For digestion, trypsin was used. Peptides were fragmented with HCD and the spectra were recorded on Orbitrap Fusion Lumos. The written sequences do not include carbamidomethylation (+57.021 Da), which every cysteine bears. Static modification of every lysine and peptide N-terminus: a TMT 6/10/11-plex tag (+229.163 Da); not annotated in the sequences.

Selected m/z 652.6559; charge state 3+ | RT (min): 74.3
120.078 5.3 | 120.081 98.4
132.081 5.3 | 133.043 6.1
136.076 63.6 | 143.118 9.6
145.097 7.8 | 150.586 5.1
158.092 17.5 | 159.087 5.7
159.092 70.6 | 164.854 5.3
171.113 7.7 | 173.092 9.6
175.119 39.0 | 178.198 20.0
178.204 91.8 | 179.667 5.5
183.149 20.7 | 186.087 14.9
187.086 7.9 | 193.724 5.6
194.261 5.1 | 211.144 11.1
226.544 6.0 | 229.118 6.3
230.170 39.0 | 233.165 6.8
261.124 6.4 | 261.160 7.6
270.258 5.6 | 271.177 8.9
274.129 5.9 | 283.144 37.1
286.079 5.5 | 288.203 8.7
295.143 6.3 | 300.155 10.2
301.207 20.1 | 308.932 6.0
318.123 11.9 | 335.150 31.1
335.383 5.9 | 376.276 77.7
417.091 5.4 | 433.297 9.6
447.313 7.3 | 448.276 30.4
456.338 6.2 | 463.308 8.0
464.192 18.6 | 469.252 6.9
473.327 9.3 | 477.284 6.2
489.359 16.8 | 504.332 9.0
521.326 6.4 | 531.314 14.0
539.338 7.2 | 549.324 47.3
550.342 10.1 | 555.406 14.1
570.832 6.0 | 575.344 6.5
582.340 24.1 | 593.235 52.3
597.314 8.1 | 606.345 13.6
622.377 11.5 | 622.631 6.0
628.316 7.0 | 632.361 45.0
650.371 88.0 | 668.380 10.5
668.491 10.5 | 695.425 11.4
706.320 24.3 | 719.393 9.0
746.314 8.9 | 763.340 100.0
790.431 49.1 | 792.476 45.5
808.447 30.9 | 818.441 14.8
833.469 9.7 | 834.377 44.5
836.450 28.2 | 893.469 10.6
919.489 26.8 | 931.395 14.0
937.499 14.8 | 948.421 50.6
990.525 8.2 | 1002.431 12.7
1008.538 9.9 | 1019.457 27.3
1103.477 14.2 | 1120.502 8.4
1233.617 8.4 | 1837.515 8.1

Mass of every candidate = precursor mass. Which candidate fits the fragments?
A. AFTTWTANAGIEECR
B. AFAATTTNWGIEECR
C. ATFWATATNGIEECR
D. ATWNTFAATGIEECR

Result: A, AFTTWTANAGIEECR.

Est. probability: 99%
Fragment matches: 763.34: y6 | 120.08: imm(F) | 650.37: b4 | 159.09: imm(W) | 593.24: y4 | 948.42: y8 | 549.32: b3 | 632.36: b4-H2O | 834.38: y7 | 230.17: tag ion | 175.12: y1 | 335.15: y2 | 448.28: b2 | 836.45: b5 | 1019.46: y9 | 919.49: b6-H2O | 706.32: y5 | 301.21: b1 | 464.19: y3 | 158.09: y1-NH3 | 186.09: AN internal | 818.44: b5-H2O | 937.50: b6 | 1103.48: y10-NH3 | 931.40: y8-NH3 | 531.31: b3-H2O | 1002.43: y9-NH3 | 318.12: y2-NH3 | 622.38: a4 | 300.16: GIE internal | 1008.54: b7 | 173.09: TA internal | 143.12: GI-CO internal | 746.31: y6-NH3 | 1120.50: y10 | 1233.62: b10-NH3 | 990.53: b7-H2O | 145.10: TA-CO internal | 171.11: GI internal | 521.33: a3 | 133.04: imm(C(cam))